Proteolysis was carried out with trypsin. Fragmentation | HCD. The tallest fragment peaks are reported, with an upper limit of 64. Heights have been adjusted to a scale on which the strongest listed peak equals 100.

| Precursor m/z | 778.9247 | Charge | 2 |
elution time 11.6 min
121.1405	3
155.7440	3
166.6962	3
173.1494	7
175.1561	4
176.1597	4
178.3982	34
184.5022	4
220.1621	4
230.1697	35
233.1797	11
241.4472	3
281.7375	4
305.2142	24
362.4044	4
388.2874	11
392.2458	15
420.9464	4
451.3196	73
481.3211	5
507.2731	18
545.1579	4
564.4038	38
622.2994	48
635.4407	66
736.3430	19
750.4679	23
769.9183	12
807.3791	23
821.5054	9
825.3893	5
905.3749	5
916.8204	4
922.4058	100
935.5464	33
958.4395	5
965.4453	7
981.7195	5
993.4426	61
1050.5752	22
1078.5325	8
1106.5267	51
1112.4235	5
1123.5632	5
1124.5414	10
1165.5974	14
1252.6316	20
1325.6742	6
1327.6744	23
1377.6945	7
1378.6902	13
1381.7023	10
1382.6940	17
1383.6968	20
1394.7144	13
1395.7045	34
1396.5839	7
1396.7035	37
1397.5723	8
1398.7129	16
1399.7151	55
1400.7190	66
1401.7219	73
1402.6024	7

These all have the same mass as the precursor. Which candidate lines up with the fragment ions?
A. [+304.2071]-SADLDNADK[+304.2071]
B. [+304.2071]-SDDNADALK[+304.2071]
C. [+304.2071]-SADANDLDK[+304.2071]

B fits best. b and y ions with a match: 4 for A, 16 for B and 4 for C.

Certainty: secure
Peak annotations: 922.4058 = b_6, 451.3196 = y_1, 635.4407 = y_3, 993.4426 = b_7, 1106.5267 = b_8, 622.2994 = b_3, 564.4038 = y_2, 935.5464 = y_6, 305.2142 = cleaved tag, 807.3791 = b_5, 750.4679 = y_4, 1050.5752 = y_7, 736.3430 = b_4, 507.2731 = b_2, 392.2458 = b_1, 1165.5974 = y_8, 769.9183 = precursor-H2O++, 821.5054 = y_5, 1078.5325 = a_8, 965.4453 = a_7, 905.3749 = b_6-NH3